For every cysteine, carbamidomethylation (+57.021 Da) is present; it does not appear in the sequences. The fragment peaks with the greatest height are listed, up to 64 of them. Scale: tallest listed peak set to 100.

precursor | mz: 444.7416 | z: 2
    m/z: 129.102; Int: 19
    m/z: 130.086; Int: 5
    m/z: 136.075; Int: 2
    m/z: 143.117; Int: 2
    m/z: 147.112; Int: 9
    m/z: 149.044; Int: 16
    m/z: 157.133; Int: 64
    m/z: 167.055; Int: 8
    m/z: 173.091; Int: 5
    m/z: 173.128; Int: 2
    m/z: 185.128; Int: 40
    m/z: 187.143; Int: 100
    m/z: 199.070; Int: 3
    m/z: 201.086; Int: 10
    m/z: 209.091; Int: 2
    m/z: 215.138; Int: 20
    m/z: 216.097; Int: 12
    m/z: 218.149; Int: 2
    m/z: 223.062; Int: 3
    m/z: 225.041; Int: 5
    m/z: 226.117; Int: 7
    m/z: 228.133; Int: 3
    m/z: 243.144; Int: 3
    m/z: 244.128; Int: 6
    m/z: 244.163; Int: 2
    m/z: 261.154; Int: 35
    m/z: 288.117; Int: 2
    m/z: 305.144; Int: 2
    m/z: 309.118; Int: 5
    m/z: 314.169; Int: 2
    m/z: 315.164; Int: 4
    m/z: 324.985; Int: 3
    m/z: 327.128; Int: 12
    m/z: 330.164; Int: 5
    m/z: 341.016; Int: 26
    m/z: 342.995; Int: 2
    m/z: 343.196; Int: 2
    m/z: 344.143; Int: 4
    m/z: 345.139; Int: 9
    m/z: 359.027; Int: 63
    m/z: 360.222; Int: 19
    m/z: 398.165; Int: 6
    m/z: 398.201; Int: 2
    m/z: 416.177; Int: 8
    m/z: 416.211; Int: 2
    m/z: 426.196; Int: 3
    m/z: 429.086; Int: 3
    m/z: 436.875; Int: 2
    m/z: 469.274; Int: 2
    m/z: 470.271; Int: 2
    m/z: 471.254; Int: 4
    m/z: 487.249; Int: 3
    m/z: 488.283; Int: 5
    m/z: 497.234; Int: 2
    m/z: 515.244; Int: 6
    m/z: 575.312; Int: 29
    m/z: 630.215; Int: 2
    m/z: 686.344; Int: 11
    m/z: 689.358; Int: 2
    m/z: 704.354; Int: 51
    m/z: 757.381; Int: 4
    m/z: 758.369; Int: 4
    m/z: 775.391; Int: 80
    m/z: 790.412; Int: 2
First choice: IAESQVNK
Match confidence: 0.99
PTMs: none; Monoisotopic mass: 887.4712 Da; Matched intensity: 59%; Bond coverage: 7 of 7; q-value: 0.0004; Measured neutral mass: 887.469 Da; Peptide ends: one end was not made by the enzyme; Order not fixed by the main ion series: none
Explained peaks: y1-H2O at 129.102 | y1-NH3 at 130.086 | y1 at 147.112 | a2 at 157.133 | AE-CO internal at 173.091 | b2 at 185.128 | AE internal at 201.086 | SQ internal at 216.097 | QV internal at 228.133 | y2-H2O at 243.144 | y2-NH3 at 244.128 | y2 at 261.154 | AES internal at 288.117 | b3 at 314.169 | SQV internal at 315.164 | ESQ-H2O internal at 327.128 | y3-NH3 at 343.196 | ESQ internal at 345.139 | y3 at 360.222 | AESQ internal at 416.177 | y4-H2O at 470.271 | y4-NH3 at 471.254 | y4 at 488.283 | y5 at 575.312 | y6-H2O at 686.344 | y6 at 704.354 | y7-H2O at 757.381 | y7-NH3 at 758.369 | y7 at 775.391

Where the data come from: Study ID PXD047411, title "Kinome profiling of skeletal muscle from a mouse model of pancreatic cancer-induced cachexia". The analysed material came from Mus musculus. Sample details: strain: C57BL/6J; material: quadriceps muscle; extract: multiplexed kinase inhibitor bead enrichment. Protease: trypsin. The instrument in this experiment was Q Exactive HF; ions were fragmented by HCD.